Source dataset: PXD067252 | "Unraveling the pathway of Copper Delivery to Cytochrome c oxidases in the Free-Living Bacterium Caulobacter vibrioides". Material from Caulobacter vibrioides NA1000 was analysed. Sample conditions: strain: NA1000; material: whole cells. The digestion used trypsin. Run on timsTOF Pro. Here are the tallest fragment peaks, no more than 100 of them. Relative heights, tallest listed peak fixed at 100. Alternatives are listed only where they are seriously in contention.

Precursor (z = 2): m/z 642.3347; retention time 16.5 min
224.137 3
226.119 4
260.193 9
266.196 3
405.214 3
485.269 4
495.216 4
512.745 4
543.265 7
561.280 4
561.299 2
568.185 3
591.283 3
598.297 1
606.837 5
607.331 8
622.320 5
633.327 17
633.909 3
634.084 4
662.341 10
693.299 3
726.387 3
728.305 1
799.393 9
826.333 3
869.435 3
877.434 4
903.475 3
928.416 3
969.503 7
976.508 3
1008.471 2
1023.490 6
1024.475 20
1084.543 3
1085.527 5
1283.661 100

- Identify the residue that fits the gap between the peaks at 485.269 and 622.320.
  Between the peaks lies a gap of 137.051, matching histidine (H), for which the residue mass is 137.059.

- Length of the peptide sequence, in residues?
  12 residues in total.

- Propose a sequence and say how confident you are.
  1) AKDGLHTADDLK - 99%

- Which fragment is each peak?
  260.193 [y2] | 485.269 [b5] | 512.745 [b10++] | 561.280 [y5] | 598.297 [y11-NH3++] | 622.320 [b6] | 633.327 [precursor-H2O++] | 662.341 [y6] | 799.393 [y7] | 969.503 [y9] | 1024.475 [b10] | 1084.543 [y10] | 1283.661 [precursor]

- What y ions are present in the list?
  y2, y5, y6, y7, y9 and y10.

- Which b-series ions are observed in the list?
  b5, b6 and b10.

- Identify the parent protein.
  Endonuclease (CCNA_00579, A0A0H3C426), residues 289 to 300.

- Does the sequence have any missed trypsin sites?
  Missed cleavages: 1; C-terminal to K2.